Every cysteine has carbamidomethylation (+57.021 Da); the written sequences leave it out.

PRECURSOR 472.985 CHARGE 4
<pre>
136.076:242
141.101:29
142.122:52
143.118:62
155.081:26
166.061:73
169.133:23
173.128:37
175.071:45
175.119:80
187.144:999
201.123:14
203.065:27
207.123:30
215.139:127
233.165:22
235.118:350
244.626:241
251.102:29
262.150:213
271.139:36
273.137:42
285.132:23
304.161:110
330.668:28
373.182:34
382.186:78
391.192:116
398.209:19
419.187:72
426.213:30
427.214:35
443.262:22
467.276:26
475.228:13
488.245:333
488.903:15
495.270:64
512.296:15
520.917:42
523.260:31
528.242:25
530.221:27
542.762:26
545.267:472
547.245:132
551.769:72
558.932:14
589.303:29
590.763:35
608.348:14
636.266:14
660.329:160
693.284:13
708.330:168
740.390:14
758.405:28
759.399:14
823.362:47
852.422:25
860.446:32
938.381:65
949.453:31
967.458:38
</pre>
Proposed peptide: TLPHFIK[GG]DDYGPESR
Est. probability: 99%
Calculated mass: 1887.9115 Da
Share of listed intensity explained: 71%
Bonds covered: 10 of 14
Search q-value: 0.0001
Protein: DNA-directed RNA polymerase II subunit RPB1 (Polr2a, P08775)
Order taken from the database: T1-L2, P3-I6
Assigned peaks:
ion	m/z
y1	175.119
y2	262.150
y3	391.192
y4	488.245
y4^2	244.626
y5	545.267
y5^2	273.137
y6	708.330
y7	823.362
y8	938.381
y9^2	590.763
y13^3	558.932
b2	215.139
y3-18	373.182
y5-17	528.242
a2	187.144
internal GP	155.081
internal PH-28	207.123
internal PH	235.118
internal HF	285.132
internal PHF	382.186
internal LPHF	495.270
Y immonium	136.076

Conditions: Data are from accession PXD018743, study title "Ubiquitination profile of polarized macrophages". This sample is of Mus musculus origin. The sample: material: macrophages; treatment: lipopolysaccharide; extract: K-ε-GG ubiquitin remnant peptide enrichment. Digestion protease: trypsin. The instrument in this experiment was Q Exactive; ions were fragmented by HCD.